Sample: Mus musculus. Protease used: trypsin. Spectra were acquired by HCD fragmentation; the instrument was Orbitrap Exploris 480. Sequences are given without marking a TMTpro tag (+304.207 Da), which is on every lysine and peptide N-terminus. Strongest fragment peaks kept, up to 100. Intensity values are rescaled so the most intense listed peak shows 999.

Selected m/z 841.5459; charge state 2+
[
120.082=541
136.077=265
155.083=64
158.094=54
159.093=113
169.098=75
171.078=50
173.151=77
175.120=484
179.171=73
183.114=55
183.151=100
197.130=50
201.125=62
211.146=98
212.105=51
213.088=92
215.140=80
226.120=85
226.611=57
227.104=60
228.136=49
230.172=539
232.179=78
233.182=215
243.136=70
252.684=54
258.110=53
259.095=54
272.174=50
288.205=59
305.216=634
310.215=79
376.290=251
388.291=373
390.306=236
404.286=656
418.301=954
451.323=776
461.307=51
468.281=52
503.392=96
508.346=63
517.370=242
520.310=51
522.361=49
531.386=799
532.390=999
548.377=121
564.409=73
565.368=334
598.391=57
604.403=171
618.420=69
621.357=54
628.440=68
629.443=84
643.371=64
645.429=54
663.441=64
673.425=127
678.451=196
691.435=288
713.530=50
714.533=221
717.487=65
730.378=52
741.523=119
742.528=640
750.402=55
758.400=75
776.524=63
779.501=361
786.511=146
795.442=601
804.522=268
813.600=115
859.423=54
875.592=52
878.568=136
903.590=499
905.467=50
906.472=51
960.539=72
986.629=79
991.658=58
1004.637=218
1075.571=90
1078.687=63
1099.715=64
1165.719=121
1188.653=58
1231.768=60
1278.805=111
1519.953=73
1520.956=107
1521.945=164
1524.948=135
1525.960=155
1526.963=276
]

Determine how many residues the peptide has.
10 amino acid residues.

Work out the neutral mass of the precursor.
Computed: 1681.077 Da. Method: (m/z − 1.00728) × 2.

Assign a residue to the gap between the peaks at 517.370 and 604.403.
Peak-to-peak difference 87.033; matches serine (S), residue mass 87.032.

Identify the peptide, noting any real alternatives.
VLSSLVTLNK
Probability correct: 0.99

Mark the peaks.
- tag ion, 305.216
- a1, 376.290
- b1, 404.286
- y1, 451.323
- b2, 517.370
- y2, 565.368
- b3, 604.403
- a4, 663.441
- b4-18, 673.425
- y3, 678.451
- b4, 691.435
- a5, 776.524
- y4, 779.501
- b5-18, 786.511
- b5, 804.522
- a6, 875.592
- y5, 878.568
- b6, 903.590
- b7-18, 986.629
- y6, 991.658
- b7, 1004.637
- y7, 1078.687
- b8-18, 1099.715
- y8, 1165.719
- b9, 1231.768
- y9, 1278.805

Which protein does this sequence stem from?
Rho guanine nucleotide exchange factor 7 (Arhgef7, Q9ES28), residues 100 to 109.